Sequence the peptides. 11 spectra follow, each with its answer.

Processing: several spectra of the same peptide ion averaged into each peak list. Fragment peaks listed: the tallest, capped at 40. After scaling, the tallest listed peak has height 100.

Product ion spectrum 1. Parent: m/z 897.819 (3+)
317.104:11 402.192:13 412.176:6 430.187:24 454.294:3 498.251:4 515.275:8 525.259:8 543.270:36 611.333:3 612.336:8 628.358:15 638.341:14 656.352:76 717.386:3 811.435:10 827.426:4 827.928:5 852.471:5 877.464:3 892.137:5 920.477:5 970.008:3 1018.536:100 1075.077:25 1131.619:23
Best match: SDGGILLPVSVQTRPQGGEIVAVGEGR
Estimated confidence: 90%
Molecular formula: C115H195N35O39
Share of listed intensity explained: 94%
Bonds covered: 7 of 26
Marked peaks:
317.104 11 b4
402.192 13 a5
412.176 6 b5-H2O
430.187 24 b5
454.294 3 unknown
498.251 4 unknown
515.275 8 a6
525.259 8 b6-H2O
543.270 36 b6
611.333 3 unknown
612.336 8 int PVSVQT
628.358 15 a7
638.341 14 b7-H2O
656.352 76 b7
717.386 3 unknown
811.435 10 unknown
827.426 4 y16++
827.928 5 y16++ isotope
852.471 5 b9
877.464 3 unknown
892.137 5 prec-NH3+++
920.477 5 y18++
970.008 3 y19++
1018.536 100 y20++
1075.077 25 y21++
1131.619 23 y22++

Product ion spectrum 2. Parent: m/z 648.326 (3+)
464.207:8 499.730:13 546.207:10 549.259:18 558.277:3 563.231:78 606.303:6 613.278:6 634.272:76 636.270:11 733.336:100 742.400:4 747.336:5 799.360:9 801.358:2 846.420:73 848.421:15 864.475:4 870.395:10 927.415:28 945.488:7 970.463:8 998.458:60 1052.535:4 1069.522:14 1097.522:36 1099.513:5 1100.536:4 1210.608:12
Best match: TRPEEWAGAVLVAPMC[Carbamidomethyl]R
Estimated confidence: 99%
Molecular formula: C84H135N25O24S2
Share of listed intensity explained: 90%
Bonds covered: 9 of 16
Marked peaks:
464.207 8 b8++
499.730 13 b9++
546.207 10 y4-NH3
549.259 18 b10++
558.277 3 unknown
563.231 78 y4
606.303 6 unknown
613.278 6 b5
634.272 76 y5
636.270 11 unknown
733.336 100 y6
742.400 4 unknown
747.336 5 unknown
799.360 9 b6
801.358 2 unknown
846.420 73 y7
848.421 15 unknown
864.475 4 unknown
870.395 10 b7
927.415 28 b8
945.488 7 y8
970.463 8 a9
998.458 60 b9
1052.535 4 unknown
1069.522 14 a10
1097.522 36 b10
1099.513 5 unknown
1100.536 4 unknown
1210.608 12 b11

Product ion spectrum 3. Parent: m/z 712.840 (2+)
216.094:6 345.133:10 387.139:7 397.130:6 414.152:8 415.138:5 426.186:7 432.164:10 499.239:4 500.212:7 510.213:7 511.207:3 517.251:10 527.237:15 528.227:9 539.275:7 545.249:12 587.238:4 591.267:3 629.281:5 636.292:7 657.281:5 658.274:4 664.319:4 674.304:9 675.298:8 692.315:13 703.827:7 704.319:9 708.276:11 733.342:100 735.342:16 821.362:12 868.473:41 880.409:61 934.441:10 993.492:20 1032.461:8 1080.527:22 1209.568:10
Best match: TNESLFPC[Carbamidomethyl]ELSK
Estimated confidence: 99%
Molecular formula: C61H97N15O22S
Share of listed intensity explained: 68%
Bonds covered: 6 of 11
Marked peaks:
216.094 6 b2
345.133 10 b3
387.139 7 unknown
397.130 6 unknown
414.152 8 b4-H2O
415.138 5 b4-NH3
426.186 7 unknown
432.164 10 b4
499.239 4 unknown
500.212 7 int PC[Carbamidomethyl]EL
510.213 7 unknown
511.207 3 unknown
517.251 10 a5
527.237 15 b5-H2O
528.227 9 b5-NH3
539.275 7 unknown
545.249 12 b5
587.238 4 int PC[Carbamidomethyl]ELS
591.267 3 unknown
629.281 5 unknown
636.292 7 y5
657.281 5 unknown
658.274 4 unknown
664.319 4 a6
674.304 9 b6-H2O
675.298 8 unknown
692.315 13 b6
703.827 7 prec-H2O++
704.319 9 prec-NH3++
708.276 11 unknown
733.342 100 y6
735.342 16 unknown
821.362 12 unknown
868.473 41 unknown
880.409 61 y7
934.441 10 unknown
993.492 20 y8
1032.461 8 unknown
1080.527 22 y9
1209.568 10 y10

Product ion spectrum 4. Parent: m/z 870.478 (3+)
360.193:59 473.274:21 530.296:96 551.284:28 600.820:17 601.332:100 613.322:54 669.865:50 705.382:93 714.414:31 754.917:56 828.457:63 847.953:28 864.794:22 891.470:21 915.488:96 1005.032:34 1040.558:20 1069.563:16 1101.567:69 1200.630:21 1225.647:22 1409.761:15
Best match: TFLVGHGLTIADIAVWSNLAGIGQR
Estimated confidence: 90%
Molecular formula: C119H189N33O33
Share of listed intensity explained: 98%
Bonds covered: 11 of 24
Marked peaks:
360.193 59 y3
473.274 21 y4
530.296 96 y5
551.284 28 y10++
600.820 17 y11++
601.332 100 y6
613.322 54 b12++
669.865 50 b13++
705.382 93 b14++
714.414 31 y7
754.917 56 b15++
828.457 63 y8
847.953 28 b16++
864.794 22 prec-NH3+++
891.470 21 b17++
915.488 96 y9
1005.032 34 b19++
1040.558 20 b20++
1069.563 16 unknown
1101.567 69 y10
1200.630 21 y11
1225.647 22 b12
1409.761 15 b14

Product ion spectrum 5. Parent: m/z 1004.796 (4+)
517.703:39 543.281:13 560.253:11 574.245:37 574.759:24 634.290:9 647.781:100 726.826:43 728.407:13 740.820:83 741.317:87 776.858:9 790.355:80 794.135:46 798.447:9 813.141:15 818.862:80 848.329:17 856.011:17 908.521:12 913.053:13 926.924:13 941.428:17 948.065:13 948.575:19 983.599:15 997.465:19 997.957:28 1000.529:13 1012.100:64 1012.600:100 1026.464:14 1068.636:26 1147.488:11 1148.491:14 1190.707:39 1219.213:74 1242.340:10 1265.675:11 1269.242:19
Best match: SHAWNDHWIFWVGPFIGAALAAIYHVVIIRALPFK
Estimated confidence: 90%
Molecular formula: C199H283N49O41
Share of listed intensity explained: 81%
Bonds covered: 12 of 34
Marked peaks:
517.703 39 b8++
543.281 13 unknown
560.253 11 unknown
574.245 37 b9++
574.759 24 unknown
634.290 9 unknown
647.781 100 b10++
726.826 43 unknown
728.407 13 unknown
740.820 83 b11++
741.317 87 b11++ isotope
776.858 9 unknown
790.355 80 b12++
794.135 46 y22+++
798.447 9 unknown
813.141 15 y23+++
818.862 80 b13++
848.329 17 b7
856.011 17 y15++
908.521 12 unknown
913.053 13 unknown
926.924 13 unknown
941.428 17 unknown
948.065 13 y17++
948.575 19 y17++ isotope
983.599 15 y18++
997.465 19 b16++
997.957 28 b16++ isotope
1000.529 13 prec-NH3++++
1012.100 64 y19++
1012.600 100 y19++ isotope
1026.464 14 unknown
1068.636 26 y20++
1147.488 11 b9
1148.491 14 b9 isotope
1190.707 39 y22++
1219.213 74 y23++
1242.340 10 unknown
1265.675 11 unknown
1269.242 19 unknown

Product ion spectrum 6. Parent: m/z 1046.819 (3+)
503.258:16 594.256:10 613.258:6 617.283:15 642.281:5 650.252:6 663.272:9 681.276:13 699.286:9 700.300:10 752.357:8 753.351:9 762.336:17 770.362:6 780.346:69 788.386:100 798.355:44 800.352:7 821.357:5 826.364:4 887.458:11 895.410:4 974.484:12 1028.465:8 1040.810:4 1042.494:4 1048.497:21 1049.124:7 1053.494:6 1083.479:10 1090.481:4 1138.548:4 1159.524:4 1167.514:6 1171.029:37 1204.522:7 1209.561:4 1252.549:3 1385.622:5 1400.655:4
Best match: SVFDYSVPSTPMQNSVFDYSVPSTPMQK
Estimated confidence: 90%
Molecular formula: C140H208N32O46S2
Share of listed intensity explained: 66%
Bonds covered: 8 of 27
Marked peaks:
503.258 16 y4
594.256 10 unknown
613.258 6 unknown
617.283 15 unknown
642.281 5 int PSTPMQ
650.252 6 unknown
663.272 9 unknown
681.276 13 b6-H2O
699.286 9 b6
700.300 10 unknown
752.357 8 unknown
753.351 9 unknown
762.336 17 unknown
770.362 6 a7
780.346 69 b7-H2O
788.386 100 y7
798.355 44 b7
800.352 7 unknown
821.357 5 unknown
826.364 4 unknown
887.458 11 y8
895.410 4 b8
974.484 12 y9
1028.465 8 y18++
1040.810 4 prec-H2O+++
1042.494 4 unknown
1048.497 21 unknown
1049.124 7 unknown
1053.494 6 unknown
1083.479 10 b10
1090.481 4 unknown
1138.548 4 unknown
1159.524 4 unknown
1167.514 6 unknown
1171.029 37 y21++
1204.522 7 unknown
1209.561 4 unknown
1252.549 3 unknown
1385.622 5 unknown
1400.655 4 unknown

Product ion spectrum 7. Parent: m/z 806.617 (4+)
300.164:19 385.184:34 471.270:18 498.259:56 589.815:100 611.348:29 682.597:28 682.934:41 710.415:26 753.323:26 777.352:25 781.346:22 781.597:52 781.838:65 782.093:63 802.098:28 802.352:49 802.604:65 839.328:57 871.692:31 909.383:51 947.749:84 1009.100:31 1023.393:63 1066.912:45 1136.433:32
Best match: TPWLIVLMHSPMYNSNEAHYMEGESMR
Estimated confidence: 90%
Molecular formula: C141H211N37O42S4
Share of listed intensity explained: 79%
Bonds covered: 9 of 26
Marked peaks:
300.164 19 int WL
385.184 34 b3
471.270 18 unknown
498.259 56 b4
589.815 100 b10++
611.348 29 b5
682.597 28 y17+++
682.934 41 y17+++ isotope
710.415 26 b6
753.323 26 unknown
777.352 25 unknown
781.346 22 y26++++
781.597 52 y26++++ isotope
781.838 65 y26++++ 2nd isotope
782.093 63 y26++++ 3rd isotope
802.098 28 prec-H2O++++
802.352 49 prec-NH3++++
802.604 65 prec-NH3++++ isotope
839.328 57 y7
871.692 31 y22+++
909.383 51 unknown
947.749 84 unknown
1009.100 31 y25+++
1023.393 63 y17++
1066.912 45 y18++
1136.433 32 unknown

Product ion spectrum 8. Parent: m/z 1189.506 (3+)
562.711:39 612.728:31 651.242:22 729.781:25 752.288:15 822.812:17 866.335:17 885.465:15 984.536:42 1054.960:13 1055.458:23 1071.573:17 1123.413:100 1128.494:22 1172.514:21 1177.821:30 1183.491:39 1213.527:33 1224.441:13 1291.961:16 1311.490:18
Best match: TPLGIFQQVSTC[Carbamidomethyl]NTC[Carbamidomethyl]GGTGEFSTPC[Carbamidomethyl]NTC[Carbamidomethyl]SGDGR
Estimated confidence: 90%
Molecular formula: C143H224N44O55S4
Share of listed intensity explained: 68%
Bonds covered: 11 of 32
Marked peaks:
562.711 39 unknown
612.728 31 y11++
651.242 22 y6
729.781 25 y13++
752.288 15 y7
822.812 17 y15++
866.335 17 y8
885.465 15 b8
984.536 42 b9
1054.960 13 unknown
1055.458 23 unknown
1071.573 17 b10
1123.413 100 y10
1128.494 22 unknown
1172.514 21 unknown
1177.821 30 unknown
1183.491 39 prec-H2O+++
1213.527 33 unknown
1224.441 13 y11
1291.961 16 y24++
1311.490 18 y12

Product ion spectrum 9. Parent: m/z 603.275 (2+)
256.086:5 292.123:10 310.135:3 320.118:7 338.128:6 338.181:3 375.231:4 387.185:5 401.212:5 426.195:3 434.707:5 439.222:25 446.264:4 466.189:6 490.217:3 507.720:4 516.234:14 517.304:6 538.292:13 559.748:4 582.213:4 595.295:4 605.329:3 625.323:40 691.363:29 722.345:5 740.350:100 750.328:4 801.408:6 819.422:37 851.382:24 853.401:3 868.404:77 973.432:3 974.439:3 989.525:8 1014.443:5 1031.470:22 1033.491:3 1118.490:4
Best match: SSYQDSVTYR
Estimated confidence: 99%
Molecular formula: C51H76N14O20
Share of listed intensity explained: 73%
Bonds covered: 8 of 9
Marked peaks:
256.086 5 unknown
292.123 10 int YQ
310.135 3 a3
320.118 7 b3-H2O
338.128 6 b3
338.181 3 y2
375.231 4 unknown
387.185 5 unknown
401.212 5 unknown
426.195 3 y7-NH3++
434.707 5 y7++
439.222 25 y3
446.264 4 unknown
466.189 6 b4
490.217 3 unknown
507.720 4 y8-NH3++
516.234 14 y8++
517.304 6 unknown
538.292 13 y4
559.748 4 y9++
582.213 4 unknown
595.295 4 unknown
605.329 3 unknown
625.323 40 y5
691.363 29 unknown
722.345 5 y6-H2O
740.350 100 y6
750.328 4 unknown
801.408 6 unknown
819.422 37 unknown
851.382 24 y7-NH3
853.401 3 unknown
868.404 77 y7
973.432 3 unknown
974.439 3 unknown
989.525 8 unknown
1014.443 5 y8-NH3
1031.470 22 y8
1033.491 3 unknown
1118.490 4 y9

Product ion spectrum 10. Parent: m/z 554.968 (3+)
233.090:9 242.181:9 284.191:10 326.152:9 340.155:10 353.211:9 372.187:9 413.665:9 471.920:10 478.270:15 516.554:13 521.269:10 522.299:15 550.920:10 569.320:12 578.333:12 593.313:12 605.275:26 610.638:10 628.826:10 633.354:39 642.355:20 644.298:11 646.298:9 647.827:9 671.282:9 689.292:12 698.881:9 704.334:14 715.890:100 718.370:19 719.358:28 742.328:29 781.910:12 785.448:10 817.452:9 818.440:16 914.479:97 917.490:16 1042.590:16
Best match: TMFQIKPVLEEATR
Estimated confidence: 99%
Molecular formula: C74H123N19O22S
Share of listed intensity explained: 53%
Bonds covered: 8 of 13
Marked peaks:
233.090 9 b2
242.181 9 int IK
284.191 10 unknown
326.152 9 unknown
340.155 10 unknown
353.211 9 unknown
372.187 9 unknown
413.665 9 unknown
471.920 10 unknown
478.270 15 unknown
516.554 13 unknown
521.269 10 b9-NH3++
522.299 15 unknown
550.920 10 unknown
569.320 12 y10-H2O++
578.333 12 y10++
593.313 12 unknown
605.275 26 y5
610.638 10 unknown
628.826 10 unknown
633.354 39 y11-H2O++
642.355 20 y11++
644.298 11 unknown
646.298 9 unknown
647.827 9 unknown
671.282 9 unknown
689.292 12 unknown
698.881 9 unknown
704.334 14 unknown
715.890 100 y12++
718.370 19 y6
719.358 28 unknown
742.328 29 unknown
781.910 12 unknown
785.448 10 unknown
817.452 9 y7
818.440 16 unknown
914.479 97 y8
917.490 16 unknown
1042.590 16 y9

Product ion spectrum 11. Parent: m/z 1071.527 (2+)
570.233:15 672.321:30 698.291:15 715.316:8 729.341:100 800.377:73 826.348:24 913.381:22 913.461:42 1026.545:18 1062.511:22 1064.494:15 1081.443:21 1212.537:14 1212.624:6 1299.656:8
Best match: QLDETQQSWLLAGPGDQAGK
Estimated confidence: 90%
Molecular formula: C92H144N26O33
Share of listed intensity explained: 92%
Bonds covered: 8 of 19
Marked peaks:
570.233 15 b5-NH3
672.321 30 y7
698.291 15 b6-NH3
715.316 8 b6
729.341 100 y8
800.377 73 y9
826.348 24 b7-NH3
913.381 22 b8-NH3
913.461 42 y10
1026.545 18 y11
1062.511 22 prec-H2O++
1064.494 15 unknown
1081.443 21 unknown
1212.537 14 b10-NH3
1212.624 6 y12
1299.656 8 y13

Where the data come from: The material is from Zea mays. Fragmentation type: CID.